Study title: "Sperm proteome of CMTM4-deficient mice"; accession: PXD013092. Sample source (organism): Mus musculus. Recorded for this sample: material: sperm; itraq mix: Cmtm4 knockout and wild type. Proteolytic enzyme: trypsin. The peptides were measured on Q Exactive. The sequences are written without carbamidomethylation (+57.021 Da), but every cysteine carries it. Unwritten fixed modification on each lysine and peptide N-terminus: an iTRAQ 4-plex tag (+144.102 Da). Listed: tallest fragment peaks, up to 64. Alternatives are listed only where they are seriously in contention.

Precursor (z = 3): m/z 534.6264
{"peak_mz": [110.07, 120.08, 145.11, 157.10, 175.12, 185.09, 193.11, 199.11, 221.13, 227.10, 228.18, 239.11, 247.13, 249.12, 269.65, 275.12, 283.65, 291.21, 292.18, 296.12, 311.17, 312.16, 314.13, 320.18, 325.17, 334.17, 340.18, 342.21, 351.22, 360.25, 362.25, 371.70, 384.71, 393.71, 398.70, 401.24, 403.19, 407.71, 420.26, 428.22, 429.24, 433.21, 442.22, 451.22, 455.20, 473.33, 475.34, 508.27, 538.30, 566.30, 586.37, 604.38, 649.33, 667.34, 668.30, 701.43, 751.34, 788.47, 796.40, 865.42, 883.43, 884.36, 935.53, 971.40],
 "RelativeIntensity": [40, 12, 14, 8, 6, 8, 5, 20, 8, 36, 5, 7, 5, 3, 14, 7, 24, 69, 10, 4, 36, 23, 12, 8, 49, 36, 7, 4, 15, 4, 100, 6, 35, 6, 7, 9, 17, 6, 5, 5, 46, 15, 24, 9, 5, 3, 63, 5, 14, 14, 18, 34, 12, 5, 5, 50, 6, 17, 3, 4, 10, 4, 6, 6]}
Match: FHHTFSPEIAK
Estimated probability: 99%
Elemental formula: C70[13C]6H112N18[15N]2O18
Calculated mass: 1600.8605 Da
Matched intensity: 79%
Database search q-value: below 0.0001
Protein's organism: Mus musculus
Measured neutral mass: 1600.857 Da
Order not fixed by the main ion series: none
Fragment annotation:
291.21  y1
362.25  y2
475.34  y3
604.38  y4
701.43  y5
351.22  y5++
788.47  y6
935.53  y7
292.18  b1
429.24  b2
566.30  b3
283.65  b3++
667.34  b4
334.17  b4++
407.71  b5++
451.22  b6++
586.37  y4-H2O
342.21  y5-H2O++
649.33  b4-H2O
325.17  b4-H2O++
796.40  b5-H2O
398.70  b5-H2O++
883.43  b6-H2O
442.22  b6-H2O++
401.24  a2
538.30  a3
157.10  int(SP-CO)
185.09  int(SP)
199.11  int(PE-CO)
221.13  int(TF-CO)
227.10  int(PE)
239.11  int(HT)
247.13  int(HH-CO)
249.12  int(TF)
275.12  int(HH)
296.12  int(SPE-H2O)
314.13  int(SPE)
340.18  int(PEI)
110.07  imm(H)
120.08  imm(F)
145.11  tag ion